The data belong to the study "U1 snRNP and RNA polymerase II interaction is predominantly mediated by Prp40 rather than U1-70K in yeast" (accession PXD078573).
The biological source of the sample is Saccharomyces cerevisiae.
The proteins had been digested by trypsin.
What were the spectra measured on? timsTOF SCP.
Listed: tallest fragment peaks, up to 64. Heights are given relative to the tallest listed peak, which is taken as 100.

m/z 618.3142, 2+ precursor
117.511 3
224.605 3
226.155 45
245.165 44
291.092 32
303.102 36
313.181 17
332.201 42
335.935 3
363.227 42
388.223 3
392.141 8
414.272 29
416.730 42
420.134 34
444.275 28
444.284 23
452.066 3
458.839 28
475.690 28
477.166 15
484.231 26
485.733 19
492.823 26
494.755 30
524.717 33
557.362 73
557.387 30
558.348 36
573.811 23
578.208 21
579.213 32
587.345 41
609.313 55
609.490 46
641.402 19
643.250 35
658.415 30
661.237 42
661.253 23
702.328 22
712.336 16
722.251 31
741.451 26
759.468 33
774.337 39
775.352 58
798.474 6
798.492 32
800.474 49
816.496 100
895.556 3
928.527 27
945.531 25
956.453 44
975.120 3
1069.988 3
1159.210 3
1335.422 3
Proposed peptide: [+27.9949]-FDEGTTLLSPK
Match probability: 90%
Mods: formylation on the N-terminus | Calculated mass: 1234.6081 Da | Share of listed intensity explained: 36% | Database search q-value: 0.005 | Neutral mass: 1234.614 Da | Order not shown by the fragments: F1-D2, L8-K11
Identified fragments: 444.28 -> y4; 557.36 -> y5; 658.42 -> y6; 759.47 -> y7; 816.50 -> y8; 945.53 -> y9; 291.09 -> b2; 420.13 -> b3; 477.17 -> b4; 578.21 -> b5; 226.16 -> y2-H2O; 313.18 -> y3-H2O; 741.45 -> y7-H2O; 798.47 -> y8-H2O; 661.25 -> b6-H2O; 774.34 -> b7-H2O; 392.14 -> a3; 609.31 -> precursor-H2O 2+